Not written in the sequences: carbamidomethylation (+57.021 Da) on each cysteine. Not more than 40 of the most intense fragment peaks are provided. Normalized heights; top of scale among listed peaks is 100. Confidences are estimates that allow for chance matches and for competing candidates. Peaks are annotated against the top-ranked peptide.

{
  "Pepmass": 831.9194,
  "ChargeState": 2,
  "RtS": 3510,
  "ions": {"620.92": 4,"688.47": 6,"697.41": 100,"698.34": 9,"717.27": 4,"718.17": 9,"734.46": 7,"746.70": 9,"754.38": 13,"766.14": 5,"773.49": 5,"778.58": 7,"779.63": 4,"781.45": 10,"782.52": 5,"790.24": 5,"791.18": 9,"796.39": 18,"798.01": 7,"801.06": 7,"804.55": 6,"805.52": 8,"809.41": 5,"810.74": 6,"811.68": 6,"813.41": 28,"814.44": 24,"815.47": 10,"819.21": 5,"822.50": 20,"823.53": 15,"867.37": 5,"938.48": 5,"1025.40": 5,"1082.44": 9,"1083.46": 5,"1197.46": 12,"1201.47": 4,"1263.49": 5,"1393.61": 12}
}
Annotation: 754.38 = y6, 867.37 = y7, 938.48 = y8, 1025.40 = y9, 1082.44 = y10, 1197.46 = y11, 1393.61 = y13, 697.41 = y13^2+, 746.70 = y14^2+, 796.39 = b9, 1201.47 = b12, 1083.46 = y10 isotope
Putative IDs:
1. LGVPVDGSALYETADR (very high, 99%)
PTMs: none | Chemical formula: C72H115N19O26 | Mass error: -1.1 ppm | Intensity explained: 45% | Order not fixed by the main ion series: L1-G2, P4-V5, Y11-E12, T13-R16

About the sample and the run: Proteolysis: trypsin. Fragmentation type: CID. Fragment m/z values are accurate only to about 0.5.